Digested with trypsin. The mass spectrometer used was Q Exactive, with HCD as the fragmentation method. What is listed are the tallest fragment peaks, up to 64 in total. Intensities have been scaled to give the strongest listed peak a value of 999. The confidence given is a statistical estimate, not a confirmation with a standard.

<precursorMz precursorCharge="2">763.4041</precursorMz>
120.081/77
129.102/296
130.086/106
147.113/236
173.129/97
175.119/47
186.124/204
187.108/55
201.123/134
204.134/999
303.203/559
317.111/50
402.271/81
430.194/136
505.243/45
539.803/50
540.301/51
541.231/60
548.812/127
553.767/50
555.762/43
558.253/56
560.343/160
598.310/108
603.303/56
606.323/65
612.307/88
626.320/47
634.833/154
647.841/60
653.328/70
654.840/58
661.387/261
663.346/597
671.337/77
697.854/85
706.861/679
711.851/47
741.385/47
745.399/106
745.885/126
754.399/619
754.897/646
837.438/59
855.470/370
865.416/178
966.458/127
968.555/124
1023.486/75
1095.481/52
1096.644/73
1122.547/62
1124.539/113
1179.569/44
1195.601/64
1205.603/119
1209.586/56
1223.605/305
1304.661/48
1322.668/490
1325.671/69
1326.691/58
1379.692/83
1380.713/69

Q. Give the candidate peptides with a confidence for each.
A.
1. LSGGDQLH(cam)TGTVVGK (90%)

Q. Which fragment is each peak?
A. 204.13 -> y2, 706.86 -> y14^2, 754.90 -> prec-NH3^2, 754.40 -> prec-H2O^2, 663.35 -> y13^2, 303.20 -> y3, 1322.67 -> b13, 855.47 -> y8, 1223.61 -> b12, 129.10 -> y1-H2O, 661.39 -> y7, 147.11 -> y1, 186.12 -> y2-H2O, 865.42 -> b8, 560.34 -> y6, 634.83 -> y12^2, 430.19 -> b5, 201.12 -> b2, 548.81 -> y10^2, 966.46 -> b9, 968.56 -> y9, 1205.60 -> b12-H2O, 1124.54 -> b11, 130.09 -> y1-NH3, 173.13 -> a2, 612.31 -> b12^2, 697.85 -> y14-H2O^2, 1379.69 -> b14, 402.27 -> y4, 671.34 -> b7, 1023.49 -> b10, 653.33 -> b7-H2O, 1325.67 -> y13, 606.32 -> y11^2, 1195.60 -> a12, 541.23 -> b6-NH3, 603.30 -> b12-H2O^2, 558.25 -> b6, 187.11 -> y2-NH3, 540.30 -> y10-NH3^2, 539.80 -> y10-H2O^2, 317.11 -> internal SGGD, 553.77 -> b11-H2O^2, 1304.66 -> b13-H2O, 626.32 -> y12-NH3^2

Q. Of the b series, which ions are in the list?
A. b2, b5, b6, b7, b8, b9, b10, b11, b12, b13 and b14.

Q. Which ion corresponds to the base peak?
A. Ion: y2. m/z: 204.134. Corresponds to the last 2 residues (GK), charge 1+.

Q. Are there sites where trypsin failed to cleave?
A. Zero.

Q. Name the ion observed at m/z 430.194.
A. The ion at m/z 430.194 is b5, corresponding to the first 5 residues (LSGGD), charge 1+.